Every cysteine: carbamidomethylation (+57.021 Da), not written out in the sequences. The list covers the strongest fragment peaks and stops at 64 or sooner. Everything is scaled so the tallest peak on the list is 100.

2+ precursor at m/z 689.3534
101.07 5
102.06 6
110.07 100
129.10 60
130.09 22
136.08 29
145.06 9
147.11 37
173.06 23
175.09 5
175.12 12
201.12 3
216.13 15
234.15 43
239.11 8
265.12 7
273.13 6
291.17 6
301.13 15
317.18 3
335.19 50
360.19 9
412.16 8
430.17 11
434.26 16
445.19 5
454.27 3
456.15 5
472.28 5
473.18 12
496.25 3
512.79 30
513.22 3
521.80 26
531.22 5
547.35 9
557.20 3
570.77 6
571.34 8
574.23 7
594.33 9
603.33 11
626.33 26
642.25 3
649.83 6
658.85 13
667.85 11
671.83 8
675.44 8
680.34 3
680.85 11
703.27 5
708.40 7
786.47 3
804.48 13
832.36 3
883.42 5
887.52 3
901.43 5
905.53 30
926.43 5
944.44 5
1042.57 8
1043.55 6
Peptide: (+43.01)-EYHTEKLVTSK
Confidence: 99%
PTMs: carbamylation on the N-terminus; Elemental formula: C60H96N16O21; Error: -1.0 ppm; Cleavages seen: 10 of 10; Residues the ladder does not order: none
Peak assignments:
| m/z | ion |
|---|---|
| 110.07 | imm H |
| 129.10 | y1-H2O |
| 335.19 | y3 |
| 234.15 | y2 |
| 147.11 | y1 |
| 905.53 | y8 |
| 512.79 | y9-H2O^2 |
| 136.08 | imm Y |
| 521.80 | y9^2 |
| 173.06 | b1 |
| 130.09 | y1-NH3 |
| 434.26 | y4 |
| 301.13 | YH internal |
| 216.13 | y2-H2O |
| 804.48 | y7 |
| 473.18 | b3 |
| 603.33 | y10^2 |
| 680.85 | prec-NH3^2 |
| 547.35 | y5 |
| 594.33 | y10-H2O^2 |
| 145.06 | a1 |
| 239.11 | HT internal |
| 675.44 | y6 |
| 574.23 | b4 |
| 102.06 | imm E |
| 273.13 | YH-CO internal |
| 703.27 | b5 |
| 472.28 | TEKL internal |
| 531.22 | YHTE internal |
| 944.44 | b7 |
| 445.19 | a3 |
| 496.25 | HTEK internal |
| 317.18 | y3-H2O |
| 786.47 | y7-H2O |
| 201.12 | VT internal |
| 887.52 | y8-H2O |

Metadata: Origin (species): Homo sapiens. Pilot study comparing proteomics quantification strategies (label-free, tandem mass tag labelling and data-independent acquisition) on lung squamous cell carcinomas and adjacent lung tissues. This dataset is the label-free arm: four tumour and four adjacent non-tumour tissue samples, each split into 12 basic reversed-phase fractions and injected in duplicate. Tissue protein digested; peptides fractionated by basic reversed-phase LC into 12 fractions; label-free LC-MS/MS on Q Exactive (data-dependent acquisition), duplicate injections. Sample details: material: lung tissue; clinical group: adjacent non-tumor lung; method: label-free LC-MS/MS, Q Exactive, basic reversed-phase fractionation; fraction: bRPLC fraction 03. Proteolytic enzyme: trypsin. Precursor fragmentation: HCD.